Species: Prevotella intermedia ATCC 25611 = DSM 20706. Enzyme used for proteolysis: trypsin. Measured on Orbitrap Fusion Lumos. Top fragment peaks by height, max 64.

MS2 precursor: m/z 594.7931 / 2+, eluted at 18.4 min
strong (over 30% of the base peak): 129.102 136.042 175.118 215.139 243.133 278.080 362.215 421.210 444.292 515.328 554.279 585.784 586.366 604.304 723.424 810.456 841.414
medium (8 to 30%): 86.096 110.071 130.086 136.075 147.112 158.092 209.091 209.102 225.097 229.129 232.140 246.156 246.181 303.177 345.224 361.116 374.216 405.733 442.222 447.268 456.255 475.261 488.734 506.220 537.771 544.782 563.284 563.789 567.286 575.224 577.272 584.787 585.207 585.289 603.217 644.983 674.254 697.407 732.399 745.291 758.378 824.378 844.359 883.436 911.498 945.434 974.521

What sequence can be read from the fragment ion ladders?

The precursor at m/z 594.7931 with charge 2+ has a neutral mass of 1187.572 Da.

Start at 19.018 (water plus a proton) and follow the y series from the C-terminus:
y1 175.118: +156.100 = R
y2 246.156: +71.038 = A
y3 345.224: +99.068 = V
y4 444.292: +99.068 = V
y5 515.328: +71.036 = A
y6 586.366: +71.038 = A
y7 723.424: +137.058 = H
y8 810.456: +87.032 = S
y9 911.498: +101.042 = T
Difference between MH+ and the last y ion: 277.08 = an open gap

With a proton (1.007) as the starting point, the b ladder from the N-terminus reads:
b(n) 278.080: +277.073 = an open gap
b(n) 603.217: +325.137 = an open gap
b(n) 674.254: +71.037 = A
b(n) 745.291: +71.037 = A
b(n) 844.359: +99.068 = V
Final b -> MH+ less water: 326.21 = an open gap

So far the sequence reads <gap 277.073>TSHAAVVAR, with masses in place of the unread parts.

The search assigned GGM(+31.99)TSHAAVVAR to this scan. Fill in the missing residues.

Gap 277.073 -> GGM(+31.99) (277.073)
The peptide's calculated mass is 1187.572 Da.

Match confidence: 90%
Fragment annotation:
110.071 immonium H
158.092 y1-NH3
175.118 y1
209.102 HA internal
225.097 SH internal
229.129 y2-NH3
246.156 y2
278.080 b3
345.224 y3
361.116 b4-H2O
362.215 y7^2
405.733 y8^2
444.292 y4
456.255 y9^2
515.328 y5
537.771 y10^2
575.224 a6
585.207 b6-H2O
585.784 p-H2O^2
586.366 y6
603.217 b6
674.254 b7
723.424 y7
745.291 b8
810.456 y8
844.359 b9
911.498 y9